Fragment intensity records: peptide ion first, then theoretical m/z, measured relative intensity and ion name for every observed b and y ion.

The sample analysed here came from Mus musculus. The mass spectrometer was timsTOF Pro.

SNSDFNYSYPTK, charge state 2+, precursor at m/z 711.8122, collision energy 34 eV
345.213 100 = y3;
404.141 70 = b4;
508.277 81 = y4;
595.309 71 = y5;
665.253 75 = b6;
758.372 100 = y6;
828.316 79 = b7;
872.415 84 = y7;
1019.483 94 = y8

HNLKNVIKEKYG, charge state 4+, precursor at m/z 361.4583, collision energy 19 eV
304.169 24 = b5²⁺;
312.671 9 = y5²⁺;
353.703 56 = b6²⁺;
365.193 60 = b3;
367.198 52 = y3;
369.213 71 = y6²⁺;
410.245 57 = b7²⁺;
474.293 19 = b8²⁺;
475.769 55 = y8²⁺;
493.288 55 = b4;
496.240 100 = y4;
539.816 60 = y9²⁺;
607.331 15 = b5;
624.335 53 = y5;
706.399 9 = b6;
737.419 50 = y6;
819.484 24 = b7;
836.488 32 = y7;
950.531 17 = y8

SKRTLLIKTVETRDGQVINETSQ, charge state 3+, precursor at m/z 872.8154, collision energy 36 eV
335.156 58 = y3;
464.199 19 = y4;
570.877 54 = b10²⁺;
578.242 63 = y5;
635.398 68 = b11²⁺;
691.326 74 = y6;
699.451 63 = b6;
821.486 70 = b14²⁺;
914.026 79 = b16²⁺;
963.560 85 = b17²⁺;
975.474 42 = y9;
1020.102 100 = b18²⁺;
1077.124 65 = b19²⁺

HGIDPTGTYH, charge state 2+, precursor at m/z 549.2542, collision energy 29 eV
319.140 49 = y2;
420.188 23 = y3;
423.199 54 = b4;
520.251 65 = b5;
621.299 57 = b6;
675.310 41 = y6;
678.321 20 = b7;
779.368 21 = b8;
790.337 74 = y7;
903.421 35 = y8;
942.432 38 = b9;
960.442 100 = y9